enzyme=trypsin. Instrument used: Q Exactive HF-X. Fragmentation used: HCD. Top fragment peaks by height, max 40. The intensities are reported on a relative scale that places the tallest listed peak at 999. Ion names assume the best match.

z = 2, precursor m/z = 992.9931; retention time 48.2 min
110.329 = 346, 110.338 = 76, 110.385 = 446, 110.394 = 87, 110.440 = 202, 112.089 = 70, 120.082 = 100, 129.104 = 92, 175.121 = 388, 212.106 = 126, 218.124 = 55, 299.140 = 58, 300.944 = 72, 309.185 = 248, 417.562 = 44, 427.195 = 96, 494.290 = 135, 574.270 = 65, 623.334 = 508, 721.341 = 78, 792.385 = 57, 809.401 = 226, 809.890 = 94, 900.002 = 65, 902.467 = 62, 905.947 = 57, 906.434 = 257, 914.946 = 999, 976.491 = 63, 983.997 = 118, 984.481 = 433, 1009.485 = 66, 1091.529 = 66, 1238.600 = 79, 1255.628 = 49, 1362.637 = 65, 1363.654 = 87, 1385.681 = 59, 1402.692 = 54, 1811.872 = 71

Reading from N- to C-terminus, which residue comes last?
Arginine [R].

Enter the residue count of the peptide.
17 residues in total.

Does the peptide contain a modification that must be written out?
No, nothing to report.

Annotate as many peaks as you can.
175.121 = y1 +R, 494.290 = y3 +YR, 623.334 = y4 +E, 809.401 = y6 +AD, 1009.485 = y8 +AE, 1255.628 = y10 +FV, 1402.692 = y11 +F, 914.946 = y15 2+, 721.341 = y5-NH3, 1091.529 = y9-NH3, 1238.600 = y10-NH3, 1811.872 = y15-NH3, 906.434 = y15-NH3 2+, 129.104 = a2, 984.481 = parent-NH3 2+, 212.106 = int PN, 299.140 = int PNS, 574.270 = int PNSQF, 112.089 = imm(R-NH3), 120.082 = imm(F)

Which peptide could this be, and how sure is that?
GVPNSQFFVAEADEYRR
Chance of being right: 0.99

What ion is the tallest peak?
The annotation at m/z 914.946 is y15 2+, which stands for the last 15 residues (PNSQFFVAEADEYRR), charge 2+.

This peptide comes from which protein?
UDP-N-acetylmuramate--L-alanine ligase (murC, A0AB35FX67, Leuconostoc gelidum), residues 143 to 159 (other genes whose proteins hold it: 1).

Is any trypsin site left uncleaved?
Yes: after R16 (1 in all).